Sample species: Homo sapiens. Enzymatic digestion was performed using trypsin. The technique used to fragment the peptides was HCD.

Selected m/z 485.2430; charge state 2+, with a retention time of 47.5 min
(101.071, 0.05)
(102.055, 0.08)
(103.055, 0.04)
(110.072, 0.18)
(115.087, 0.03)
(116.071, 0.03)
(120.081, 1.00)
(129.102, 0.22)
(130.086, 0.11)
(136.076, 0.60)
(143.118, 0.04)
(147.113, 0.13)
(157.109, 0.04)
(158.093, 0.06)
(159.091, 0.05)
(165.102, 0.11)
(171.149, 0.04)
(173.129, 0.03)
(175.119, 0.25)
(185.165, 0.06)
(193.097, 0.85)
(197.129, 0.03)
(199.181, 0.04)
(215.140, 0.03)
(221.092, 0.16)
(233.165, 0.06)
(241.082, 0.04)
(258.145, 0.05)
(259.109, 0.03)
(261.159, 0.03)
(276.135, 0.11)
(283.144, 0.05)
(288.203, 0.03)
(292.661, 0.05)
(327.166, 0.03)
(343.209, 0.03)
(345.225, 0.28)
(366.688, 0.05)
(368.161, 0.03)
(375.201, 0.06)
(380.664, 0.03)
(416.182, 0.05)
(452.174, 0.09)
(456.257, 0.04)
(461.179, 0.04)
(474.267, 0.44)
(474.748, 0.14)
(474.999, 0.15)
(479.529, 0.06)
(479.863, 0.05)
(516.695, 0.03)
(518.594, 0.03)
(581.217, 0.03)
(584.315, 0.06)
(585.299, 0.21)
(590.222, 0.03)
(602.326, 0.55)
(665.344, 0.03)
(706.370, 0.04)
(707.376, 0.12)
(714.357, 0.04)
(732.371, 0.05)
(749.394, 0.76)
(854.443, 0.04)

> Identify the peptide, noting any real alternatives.
GYFQEGLR - 99%

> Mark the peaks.
175.119: y1
288.203: y2
345.225: y3
474.267: y4
602.326: y5
749.394: y6
375.201: y6++
221.092: b2
368.161: b3
157.109: y1-H2O
158.093: y1-NH3
456.257: y4-H2O
584.315: y5-H2O
585.299: y5-NH3
292.661: y5-H2O++
732.371: y6-NH3
366.688: y6-NH3++
193.097: a2
276.135: int FQ
101.071: Imm-Q
102.055: Imm-E
120.081: Imm-F
136.076: Imm-Y